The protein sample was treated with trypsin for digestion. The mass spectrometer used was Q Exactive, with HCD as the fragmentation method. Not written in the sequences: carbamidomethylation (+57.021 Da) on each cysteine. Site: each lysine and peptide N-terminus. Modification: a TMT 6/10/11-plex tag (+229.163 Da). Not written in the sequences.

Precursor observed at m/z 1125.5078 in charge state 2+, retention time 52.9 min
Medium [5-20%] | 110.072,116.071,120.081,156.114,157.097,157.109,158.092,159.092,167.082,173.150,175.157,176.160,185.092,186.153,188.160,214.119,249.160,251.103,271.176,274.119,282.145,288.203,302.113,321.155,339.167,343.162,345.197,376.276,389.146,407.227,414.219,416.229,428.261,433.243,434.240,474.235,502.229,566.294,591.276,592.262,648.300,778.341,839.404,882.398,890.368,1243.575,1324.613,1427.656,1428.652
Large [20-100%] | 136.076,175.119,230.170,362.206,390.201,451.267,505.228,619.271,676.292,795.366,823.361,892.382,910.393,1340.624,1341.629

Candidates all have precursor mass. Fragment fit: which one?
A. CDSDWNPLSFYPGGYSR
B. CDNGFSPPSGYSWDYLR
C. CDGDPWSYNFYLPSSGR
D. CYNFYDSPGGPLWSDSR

The peptide is CDNGFSPPSGYSWDYLR (B). Ion matches (b and y): 4 for A, 14 for B, 3 for C and 2 for D.

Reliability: 99%
Fragment ions:
120.081	imm(F)
136.076	imm(Y)
157.097	int. SP-CO
157.109	y1-H2O
158.092	y1-NH3
159.092	imm(W)
167.082	int. SP-H2O
175.119	y1
185.092	int. SP
230.170	tag ion
251.103	int. YS
271.176	y2-NH3
274.119	int. SW
282.145	int. SPP
288.203	y2
302.113	int. WD
339.167	int. PPSG
362.206	a1
389.146	int. SWD
390.201	b1
434.240	y3-NH3
451.267	y3
502.229	int. PPSGY
505.228	b2
566.294	y4
591.276	a3
619.271	b3
648.300	a4
676.292	b4
795.366	a5
823.361	b5
839.404	y6
882.398	a6
892.382	b6-H2O
910.393	b6
1243.575	y10
1340.624	y11
1341.629	y11 isotope
1427.656	y12
1428.652	y12 isotope